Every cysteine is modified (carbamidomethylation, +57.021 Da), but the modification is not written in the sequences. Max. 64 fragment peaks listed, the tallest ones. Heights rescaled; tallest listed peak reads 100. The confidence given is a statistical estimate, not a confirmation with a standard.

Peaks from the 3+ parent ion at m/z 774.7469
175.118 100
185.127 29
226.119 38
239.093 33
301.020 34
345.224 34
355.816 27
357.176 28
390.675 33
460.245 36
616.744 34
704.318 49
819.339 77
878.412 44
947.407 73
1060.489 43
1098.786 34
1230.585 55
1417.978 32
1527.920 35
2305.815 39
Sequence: LKDPQAGVALVGLLQDEDDAVR
How sure: highly likely
Modifications: none
Chemical formula: C100H168N28O35
Theoretical neutral mass: 2321.2227 Da
Intensity explained: 62%
Bonds covered: 8 of 21
Protein match: HEAT repeat domain-containing protein (NITMOv2_4497, A0A0K2GIV6)
Location: 61-82
Precursor neutral mass: 2321.219 Da
Interpreted peaks: 175.118 = y1+ +R | 345.224 = y3+ +AV | 460.245 = y4+ +D | 704.318 = y6+ +ED | 819.339 = y7+ +D | 947.407 = y8+ +Q | 1060.489 = y9+ +L | 1230.585 = y11+ +GL | 185.127 = internal AL | 226.119 = internal PQ | 357.176 = internal LQD

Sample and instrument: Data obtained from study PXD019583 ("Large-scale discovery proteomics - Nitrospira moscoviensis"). In terms of species, the sample is from Nitrospira moscoviensis. The sample: run type: fraction series; strain: M-1; genome: NZ_CP011801.1; material: cells; medium: NOB mineral salts medium with nitrite; setting: membrane bioreactor, steady state; extract: soluble protein fraction, high pH reversed-phase fractionated; fraction: high pH fraction 8. Proteins were digested with trypsin. Instrument = Q Exactive.